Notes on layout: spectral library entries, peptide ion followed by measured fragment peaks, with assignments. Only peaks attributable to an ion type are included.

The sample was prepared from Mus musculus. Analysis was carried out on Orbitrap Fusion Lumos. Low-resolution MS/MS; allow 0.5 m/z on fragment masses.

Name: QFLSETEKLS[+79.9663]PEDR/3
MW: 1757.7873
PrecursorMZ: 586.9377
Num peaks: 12
157.0 27 y1-H2O
175.1 100 y1
248.2 55 a2
290.1 33 y2
401.1 26 y3-H2O
499.2 26 y4-NH3
516.2 74 y4
693.4 31 y12-H3PO4 2+
698.2 72 y6-H3PO4
699.2 32 y6-H3PO4 13C
826.4 30 y7-H3PO4
945.4 27 b8-H2O
ID confidence: 85%
Competing matches: QFLS[+79.9663]ETEKLSPEDR (15%)